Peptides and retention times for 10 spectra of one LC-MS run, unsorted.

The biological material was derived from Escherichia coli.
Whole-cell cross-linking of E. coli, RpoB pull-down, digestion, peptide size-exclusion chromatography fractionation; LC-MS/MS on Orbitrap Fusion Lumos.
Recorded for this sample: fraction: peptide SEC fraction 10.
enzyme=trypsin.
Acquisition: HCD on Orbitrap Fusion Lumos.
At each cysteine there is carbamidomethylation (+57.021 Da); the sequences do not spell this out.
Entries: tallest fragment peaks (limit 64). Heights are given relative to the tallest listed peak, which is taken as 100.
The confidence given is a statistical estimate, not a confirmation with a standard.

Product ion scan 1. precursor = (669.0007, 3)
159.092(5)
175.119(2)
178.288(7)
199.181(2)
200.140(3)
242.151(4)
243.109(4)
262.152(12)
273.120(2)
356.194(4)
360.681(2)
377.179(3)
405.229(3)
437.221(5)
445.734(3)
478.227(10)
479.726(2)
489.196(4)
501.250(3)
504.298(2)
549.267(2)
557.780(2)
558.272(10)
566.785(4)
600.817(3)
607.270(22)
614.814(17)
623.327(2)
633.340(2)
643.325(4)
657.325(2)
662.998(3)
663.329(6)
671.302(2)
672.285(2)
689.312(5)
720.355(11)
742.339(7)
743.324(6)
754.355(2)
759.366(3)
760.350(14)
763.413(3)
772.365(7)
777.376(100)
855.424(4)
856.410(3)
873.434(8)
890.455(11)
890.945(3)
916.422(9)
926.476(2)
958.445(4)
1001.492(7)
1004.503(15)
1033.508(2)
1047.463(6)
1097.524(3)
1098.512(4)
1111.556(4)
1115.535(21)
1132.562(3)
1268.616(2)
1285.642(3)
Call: TGNTDSLALQNIGLETDSR, 99%
Peak annotations:
y1	175.12
y2	262.15
y3	377.18
y4	478.23
y5	607.27
y6	720.36
y6 2+	360.68
y7	777.38
y8	890.46
y8 2+	445.73
y9	1004.50
y10	1132.56
y10 2+	566.79
y11 2+	623.33
b3	273.12
b5	489.20
b7	689.31
b8	760.35
b9	873.43
b10	1001.49
b11	1115.54
b13	1285.64
y7-H2O	759.37
y8-NH3 2+	437.22
y10-H2O 2+	557.78
y10-NH3 2+	558.27
y11-NH3 2+	614.81
b7-H2O	671.30
b7-NH3	672.29
b8-H2O	742.34
b8-NH3	743.32
b9-H2O	855.42
b9-NH3	856.41
b11-H2O	1097.52
b11-NH3	1098.51
b13-NH3	1268.62
parent-H2O 3+	663.00
parent-NH3 3+	663.33
internal LQ	242.15
internal QN	243.11
internal LQN	356.19
Recorded at 72.1 min

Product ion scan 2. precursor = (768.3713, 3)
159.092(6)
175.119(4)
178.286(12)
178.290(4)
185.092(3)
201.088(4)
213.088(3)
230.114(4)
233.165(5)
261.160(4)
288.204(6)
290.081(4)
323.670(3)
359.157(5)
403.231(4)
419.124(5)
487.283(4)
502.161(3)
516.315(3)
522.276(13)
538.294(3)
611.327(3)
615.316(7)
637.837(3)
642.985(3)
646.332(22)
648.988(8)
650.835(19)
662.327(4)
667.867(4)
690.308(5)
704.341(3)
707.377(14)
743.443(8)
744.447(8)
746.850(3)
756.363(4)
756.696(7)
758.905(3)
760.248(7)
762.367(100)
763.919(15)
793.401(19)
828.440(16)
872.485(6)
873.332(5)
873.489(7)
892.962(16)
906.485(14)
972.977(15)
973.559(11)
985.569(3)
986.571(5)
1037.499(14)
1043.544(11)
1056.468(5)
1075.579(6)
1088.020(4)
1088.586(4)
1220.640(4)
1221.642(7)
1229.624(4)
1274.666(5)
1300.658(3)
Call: QTECEELLAWHLFPWSTR, 99%
Peak annotations:
y1	175.12
y5	646.33
y5 2+	323.67
y6	793.40
y7	906.49
y8	1043.54
y8 2+	522.28
y9	1229.62
y9 2+	615.32
y10	1300.66
y10 2+	650.84
y11 2+	707.38
y12 2+	763.92
y13 2+	828.44
y14 2+	892.96
y15 2+	972.98
y15 3+	648.99
y16 2+	1037.50
y17 2+	1088.02
b2	230.11
b3	359.16
b2-NH3	213.09
b4-NH3	502.16
b6-NH3	760.25
b7-NH3	873.33
b9-H2O	1056.47
b11-H2O 2+	690.31
b12-H2O 2+	746.85
parent-H2O 3+	762.37
internal LF-CO	233.17
internal LF	261.16
internal EC	290.08
internal ECE	419.12
imm(W)	159.09
Recorded at 97.3 min

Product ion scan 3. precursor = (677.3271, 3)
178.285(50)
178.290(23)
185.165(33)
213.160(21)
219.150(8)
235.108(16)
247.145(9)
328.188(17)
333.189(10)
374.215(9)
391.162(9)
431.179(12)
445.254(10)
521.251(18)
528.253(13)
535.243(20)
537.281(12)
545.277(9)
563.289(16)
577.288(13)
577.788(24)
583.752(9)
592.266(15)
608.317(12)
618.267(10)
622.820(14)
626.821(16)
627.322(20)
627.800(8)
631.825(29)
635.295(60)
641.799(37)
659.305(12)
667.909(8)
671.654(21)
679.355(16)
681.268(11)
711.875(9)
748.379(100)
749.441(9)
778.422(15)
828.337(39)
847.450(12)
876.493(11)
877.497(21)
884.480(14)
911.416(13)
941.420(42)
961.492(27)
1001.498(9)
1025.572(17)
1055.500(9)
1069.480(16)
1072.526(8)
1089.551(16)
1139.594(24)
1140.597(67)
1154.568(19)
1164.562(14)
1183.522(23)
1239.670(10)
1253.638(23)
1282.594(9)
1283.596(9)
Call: YRDMDFIQNVLNGMASR, 99%
Peak annotations:
y3	333.19
y5	521.25
y6	635.30
y7	748.38
y8	847.45
y9	961.49
y10	1089.55
y10 2+	545.28
b5	681.27
b6	828.34
b7	941.42
b8	1069.48
b8 2+	535.24
b9	1183.52
b9 2+	592.27
b10	1282.59
b10 2+	641.80
y6-NH3	618.27
y10-NH3	1072.53
b9-NH3 2+	583.75
parent-NH3 3+	671.65
internal VL-CO	185.17
internal VL	213.16
b10 iso1	1283.60
Recorded at 92.6 min

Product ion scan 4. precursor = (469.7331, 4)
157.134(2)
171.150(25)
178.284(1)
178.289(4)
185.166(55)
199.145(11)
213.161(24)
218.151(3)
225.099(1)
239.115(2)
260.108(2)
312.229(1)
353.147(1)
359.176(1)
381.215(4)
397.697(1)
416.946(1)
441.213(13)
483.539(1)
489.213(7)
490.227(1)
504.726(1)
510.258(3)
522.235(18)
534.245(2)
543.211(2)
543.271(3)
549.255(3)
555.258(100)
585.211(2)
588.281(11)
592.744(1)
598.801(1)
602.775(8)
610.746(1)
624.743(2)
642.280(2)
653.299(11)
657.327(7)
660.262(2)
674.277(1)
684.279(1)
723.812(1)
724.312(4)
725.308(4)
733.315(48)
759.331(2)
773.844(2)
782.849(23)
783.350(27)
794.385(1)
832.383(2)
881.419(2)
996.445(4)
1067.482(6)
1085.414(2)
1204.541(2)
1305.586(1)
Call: LVVVCTHADSHFEYAK, 99%
Peak annotations:
y2	218.15
y3	381.22
y4	510.26
y5	657.33
y6	794.39
y6 2+	397.70
y7	881.42
y7 2+	441.21
y8	996.45
y9	1067.48
y9 2+	534.25
y10	1204.54
y10 2+	602.78
y11	1305.59
y11 2+	653.30
y12 2+	733.32
y12 3+	489.21
y13 2+	782.85
y13 3+	522.24
y14 2+	832.38
y14 3+	555.26
y15 3+	588.28
b2	213.16
b3	312.23
y12-H2O 2+	724.31
y13-H2O 2+	773.84
a2	185.17
internal VV-CO	171.15
internal VV	199.15
internal SH	225.10
internal TH	239.12
internal VC	260.11
internal VVC	359.18
y13 2+ iso1	783.35
Recorded at 43.3 min

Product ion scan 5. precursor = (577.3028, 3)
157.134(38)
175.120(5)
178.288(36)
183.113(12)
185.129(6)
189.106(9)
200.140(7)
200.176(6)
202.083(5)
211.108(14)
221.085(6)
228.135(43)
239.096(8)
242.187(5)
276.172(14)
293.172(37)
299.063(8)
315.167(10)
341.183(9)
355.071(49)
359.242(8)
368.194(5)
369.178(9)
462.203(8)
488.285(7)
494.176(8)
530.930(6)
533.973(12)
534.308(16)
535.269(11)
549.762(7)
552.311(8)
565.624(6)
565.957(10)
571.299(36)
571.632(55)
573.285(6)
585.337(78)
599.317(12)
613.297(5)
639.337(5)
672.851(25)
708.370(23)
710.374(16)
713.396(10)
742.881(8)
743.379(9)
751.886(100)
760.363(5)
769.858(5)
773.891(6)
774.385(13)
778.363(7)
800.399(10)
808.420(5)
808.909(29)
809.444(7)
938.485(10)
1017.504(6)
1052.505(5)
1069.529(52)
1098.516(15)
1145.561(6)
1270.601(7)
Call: LNSAFKPSGDQPEAIR, 99%
Peak annotations:
y1	175.12
y3	359.24
y4	488.29
y5	585.34
y5 2+	293.17
y6	713.40
y10	1069.53
y10 2+	535.27
y11 2+	599.32
y12 2+	672.85
y13 2+	708.37
y14 2+	751.89
y15 2+	808.91
b2	228.14
b3	315.17
b10	1017.50
b11	1145.56
b11 2+	573.29
y10-NH3	1052.51
y14-H2O 2+	742.88
y14-NH3 2+	743.38
y15-NH3 2+	800.40
b2-NH3	211.11
b4-H2O	368.19
b4-NH3	369.18
b12-NH3 2+	613.30
a2	200.14
parent-H2O 3+	571.30
parent-NH3 3+	571.63
internal AI-CO	157.13
internal AI	185.13
internal NS	202.08
internal FK	276.17
Recorded at 40.4 min

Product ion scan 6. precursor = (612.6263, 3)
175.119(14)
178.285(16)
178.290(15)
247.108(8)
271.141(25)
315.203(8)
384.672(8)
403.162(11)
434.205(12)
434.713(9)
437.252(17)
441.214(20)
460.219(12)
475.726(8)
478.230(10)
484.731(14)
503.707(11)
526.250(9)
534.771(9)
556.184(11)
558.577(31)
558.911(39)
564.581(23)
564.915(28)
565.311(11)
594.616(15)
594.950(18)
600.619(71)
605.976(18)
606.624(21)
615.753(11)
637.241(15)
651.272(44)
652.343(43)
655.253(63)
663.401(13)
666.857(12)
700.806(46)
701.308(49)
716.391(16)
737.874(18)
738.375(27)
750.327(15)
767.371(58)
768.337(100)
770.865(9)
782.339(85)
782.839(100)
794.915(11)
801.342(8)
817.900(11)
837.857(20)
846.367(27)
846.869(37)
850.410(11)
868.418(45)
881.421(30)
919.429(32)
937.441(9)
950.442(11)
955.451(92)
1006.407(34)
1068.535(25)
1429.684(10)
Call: EHCEVILSTDSQYVR, 99%
Peak annotations:
y1	175.12
y3	437.25
y4	565.31
y5	652.34
y6	767.37
y7	868.42
y7 2+	434.71
y8	955.45
y8 2+	478.23
y9	1068.54
y9 2+	534.77
b4	556.18
b5	655.25
b6	768.34
b6 2+	384.67
b7	881.42
b7 2+	441.21
b8 2+	484.73
y7-H2O	850.41
y8-H2O	937.44
b5-H2O	637.24
b6-H2O	750.33
b8-H2O	950.44
b8-H2O 2+	475.73
b9-H2O 2+	526.25
parent-H2O 3+	606.62
Recorded at 49.5 min

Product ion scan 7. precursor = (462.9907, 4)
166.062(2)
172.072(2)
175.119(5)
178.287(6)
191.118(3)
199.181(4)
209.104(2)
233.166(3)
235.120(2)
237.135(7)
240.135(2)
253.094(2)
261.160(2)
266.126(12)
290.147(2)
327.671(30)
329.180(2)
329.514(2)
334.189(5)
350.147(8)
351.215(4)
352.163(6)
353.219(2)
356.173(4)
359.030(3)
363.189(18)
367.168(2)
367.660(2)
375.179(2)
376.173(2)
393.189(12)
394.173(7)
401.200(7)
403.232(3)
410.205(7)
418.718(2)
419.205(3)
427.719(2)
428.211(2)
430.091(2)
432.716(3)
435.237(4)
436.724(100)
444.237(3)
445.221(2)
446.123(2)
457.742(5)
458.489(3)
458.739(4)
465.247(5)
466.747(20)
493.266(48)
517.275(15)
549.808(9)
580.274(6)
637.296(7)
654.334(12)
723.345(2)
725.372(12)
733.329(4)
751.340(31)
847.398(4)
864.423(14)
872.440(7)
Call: VHDLDGNLIFAHNLDR, 99%
Peak annotations:
y1	175.12
y2	290.15
y3	403.23
y4	517.28
y5	654.33
y5 2+	327.67
y6	725.37
y6 2+	363.19
y7	872.44
y7 2+	436.72
y8 2+	493.27
y8 3+	329.18
y9 2+	549.81
b2	237.14
b3	352.16
b4	465.25
b5	580.27
b6	637.30
b7	751.34
b7 2+	376.17
b8	864.42
b8 2+	432.72
y7-H2O 2+	427.72
y7-NH3 2+	428.21
b7-H2O	733.33
b7-H2O 2+	367.17
b7-NH3 2+	367.66
b8-NH3	847.40
a7	723.35
parent-H2O 4+	458.49
parent-NH3 4+	458.74
internal GN	172.07
internal AH	209.10
internal IF-CO	233.17
internal HD	253.09
internal IF	261.16
internal FAH	356.17
y8 3+ iso1	329.51
Recorded at 59.1 min

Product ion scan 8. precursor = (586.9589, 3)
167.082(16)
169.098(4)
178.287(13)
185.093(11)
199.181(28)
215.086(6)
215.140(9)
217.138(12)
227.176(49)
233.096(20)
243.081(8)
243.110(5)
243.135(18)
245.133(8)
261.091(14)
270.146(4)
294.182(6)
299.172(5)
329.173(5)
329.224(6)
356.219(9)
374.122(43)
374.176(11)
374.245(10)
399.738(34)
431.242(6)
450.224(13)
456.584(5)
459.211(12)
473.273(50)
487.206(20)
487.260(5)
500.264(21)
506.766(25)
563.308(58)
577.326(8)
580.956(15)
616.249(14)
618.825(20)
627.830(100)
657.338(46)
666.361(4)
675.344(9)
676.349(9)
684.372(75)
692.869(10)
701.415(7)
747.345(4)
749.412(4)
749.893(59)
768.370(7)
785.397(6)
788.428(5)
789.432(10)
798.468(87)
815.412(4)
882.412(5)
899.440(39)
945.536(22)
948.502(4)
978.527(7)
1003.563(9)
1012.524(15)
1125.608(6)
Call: EMMLELINQPEHFK, 99%
Peak annotations:
y2	294.18
y3	431.24
y5	657.34
y5 2+	329.17
y6	785.40
y7	899.44
y7 2+	450.22
y8	1012.52
y8 2+	506.77
y9	1125.61
y9 2+	563.31
y10 2+	627.83
y11 2+	684.37
y11 3+	456.58
y12 2+	749.89
y12 3+	500.26
y13 2+	815.41
b2	261.09
b6	747.35
y6-NH3	768.37
y7-NH3	882.41
y10-H2O 2+	618.83
b2-H2O	243.08
b3-H2O	374.12
b4-H2O	487.21
b5-H2O	616.25
a2	233.10
parent-H2O 3+	580.96
internal LI-CO	199.18
internal LE-CO	215.14
internal ML-CO	217.14
internal LI	227.18
internal NQ	243.11
internal LE	243.14
internal ML	245.13
internal LEL	356.22
internal MLE	374.18
internal MLEL	487.26
Recorded at 72.8 min

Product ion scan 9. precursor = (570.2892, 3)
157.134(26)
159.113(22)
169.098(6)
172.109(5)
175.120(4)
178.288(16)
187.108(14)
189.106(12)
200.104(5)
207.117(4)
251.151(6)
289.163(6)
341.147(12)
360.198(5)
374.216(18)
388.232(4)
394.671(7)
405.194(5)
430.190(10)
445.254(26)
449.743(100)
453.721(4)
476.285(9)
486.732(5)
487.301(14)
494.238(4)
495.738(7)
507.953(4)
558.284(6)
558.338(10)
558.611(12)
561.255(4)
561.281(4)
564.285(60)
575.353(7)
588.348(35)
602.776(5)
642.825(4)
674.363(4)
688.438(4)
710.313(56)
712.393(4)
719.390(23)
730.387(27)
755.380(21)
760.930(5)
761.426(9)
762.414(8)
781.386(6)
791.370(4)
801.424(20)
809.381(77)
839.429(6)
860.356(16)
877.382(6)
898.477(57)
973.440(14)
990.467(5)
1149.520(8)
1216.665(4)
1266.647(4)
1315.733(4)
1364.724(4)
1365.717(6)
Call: QAPQHEDALMTLAQR, 99%
Peak annotations:
y1	175.12
y3	374.22
y4	487.30
y5	588.35
y6	719.39
y6 2+	360.20
y11 2+	642.83
y13 2+	755.38
b2	200.10
b8	877.38
b9	990.47
b9 2+	495.74
b10 2+	561.26
b7-H2O 2+	394.67
b8-NH3	860.36
b8-H2O 2+	430.19
b9-NH3	973.44
b9-H2O 2+	486.73
b11-H2O 2+	602.78
a2	172.11
parent-H2O 3+	564.29
Probably co-isolated: HLGADTDVPAGDIGVGGR [z=3] - b2 251.15, y3 289.16, y4 388.23, y5 445.25, b5 494.24, y6 558.34, b7 710.31, y8 730.39, y9 801.42, b8 809.38, y10 898.48, b12 1149.52
Recorded at 48.8 min

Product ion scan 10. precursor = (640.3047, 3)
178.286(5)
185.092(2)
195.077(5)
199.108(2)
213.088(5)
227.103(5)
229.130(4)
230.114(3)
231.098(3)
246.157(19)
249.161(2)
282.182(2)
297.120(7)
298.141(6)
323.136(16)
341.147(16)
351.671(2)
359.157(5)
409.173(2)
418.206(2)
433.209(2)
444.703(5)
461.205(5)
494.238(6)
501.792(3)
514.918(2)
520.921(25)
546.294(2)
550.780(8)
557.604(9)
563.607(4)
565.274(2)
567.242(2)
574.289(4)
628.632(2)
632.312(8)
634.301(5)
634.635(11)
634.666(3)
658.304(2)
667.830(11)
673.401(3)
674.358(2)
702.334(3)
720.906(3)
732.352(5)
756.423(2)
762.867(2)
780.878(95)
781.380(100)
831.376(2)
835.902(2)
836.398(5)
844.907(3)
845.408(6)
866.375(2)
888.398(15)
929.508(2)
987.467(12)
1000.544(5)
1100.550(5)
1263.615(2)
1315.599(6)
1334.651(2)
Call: ETQPEAYIVGEHFGDAR, 99%
Peak annotations:
y2	246.16
y4	418.21
y5	565.27
y6	702.33
y6 2+	351.67
y7	831.38
y8	888.40
y8 2+	444.70
y9	987.47
y9 2+	494.24
y10	1100.55
y10 2+	550.78
y11	1263.62
y11 2+	632.31
y12	1334.65
y12 2+	667.83
y13 2+	732.35
y14 2+	780.88
y14 3+	520.92
y15 2+	844.91
y15 3+	563.61
b2	231.10
b3	359.16
y2-NH3	229.13
y15-H2O 2+	835.90
y15-NH3 2+	836.40
b2-H2O	213.09
b3-H2O	341.15
b5-H2O	567.24
parent-H2O 3+	634.30
parent-NH3 3+	634.64
internal PE-CO	199.11
internal PE	227.10
internal TQ	230.11
internal PEA	298.14
internal PEAY	461.21
internal PEAYI	574.29
y14 2+ iso1	781.38
y15 2+ iso1	845.41
Recorded at 59.1 min